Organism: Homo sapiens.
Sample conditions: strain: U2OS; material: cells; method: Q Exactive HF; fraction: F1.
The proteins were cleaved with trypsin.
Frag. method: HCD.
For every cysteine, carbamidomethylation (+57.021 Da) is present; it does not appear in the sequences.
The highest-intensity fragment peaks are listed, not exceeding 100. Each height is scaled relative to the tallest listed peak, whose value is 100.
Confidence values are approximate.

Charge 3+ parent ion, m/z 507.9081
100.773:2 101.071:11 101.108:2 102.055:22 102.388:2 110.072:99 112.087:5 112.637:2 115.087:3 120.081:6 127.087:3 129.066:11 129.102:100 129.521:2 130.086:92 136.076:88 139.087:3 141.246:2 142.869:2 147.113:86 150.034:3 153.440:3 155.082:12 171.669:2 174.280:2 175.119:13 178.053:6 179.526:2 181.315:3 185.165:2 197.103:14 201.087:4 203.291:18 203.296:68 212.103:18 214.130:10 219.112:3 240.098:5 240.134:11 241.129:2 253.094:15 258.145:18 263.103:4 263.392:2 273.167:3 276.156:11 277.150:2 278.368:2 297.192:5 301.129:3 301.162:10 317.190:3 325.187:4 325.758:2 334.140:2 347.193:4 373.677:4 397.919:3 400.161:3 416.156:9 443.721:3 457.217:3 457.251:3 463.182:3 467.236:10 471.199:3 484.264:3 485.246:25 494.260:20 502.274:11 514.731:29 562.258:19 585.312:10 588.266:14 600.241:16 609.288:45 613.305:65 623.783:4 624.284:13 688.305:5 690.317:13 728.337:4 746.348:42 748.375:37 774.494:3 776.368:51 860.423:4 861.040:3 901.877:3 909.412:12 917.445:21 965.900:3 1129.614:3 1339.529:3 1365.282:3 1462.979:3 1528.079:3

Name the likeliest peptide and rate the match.
GRSPSQYHDFAEK - 99%

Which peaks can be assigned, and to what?
| m/z | ion |
|---|---|
| 101.071 | Q immonium |
| 101.108 | K immonium |
| 102.055 | E immonium |
| 110.072 | H immonium |
| 112.087 | R-NH3 immonium |
| 120.081 | F immonium |
| 129.102 | y1-H2O |
| 130.086 | y1-NH3 |
| 136.076 | Y immonium |
| 147.113 | y1 |
| 197.103 | b2-NH3 |
| 201.087 | internal-AE |
| 214.130 | b2 |
| 219.112 | internal-FA |
| 253.094 | internal-HD |
| 258.145 | y2-H2O |
| 263.103 | internal-DF |
| 273.167 | a3 |
| 276.156 | y2 |
| 301.129 | internal-YH |
| 301.162 | b3 |
| 334.140 | internal-DFA |
| 347.193 | y3 |
| 373.677 | y6(2+) |
| 400.161 | internal-HDF |
| 416.156 | internal-YHD |
| 457.217 | b8(2+) |
| 457.251 | a5 |
| 463.182 | internal-DFAE |
| 467.236 | b5-H2O |
| 471.199 | internal-HDFA |
| 485.246 | b5 |
| 494.260 | y4 |
| 514.731 | b9(2+) |
| 585.312 | a6 |
| 588.266 | b10(2+) |
| 609.288 | y5 |
| 613.305 | b6 |
| 623.783 | b11(2+) |
| 688.305 | b12(2+) |
| 728.337 | y6-H2O |
| 746.348 | y6 |
| 748.375 | a7 |
| 776.368 | b7 |
| 909.412 | y7 |

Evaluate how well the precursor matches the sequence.
The mass error is +1.1 ppm, as the calculated m/z is 507.9075.

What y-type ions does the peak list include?
y1, y2, y3, y4, y5, y6 and y7.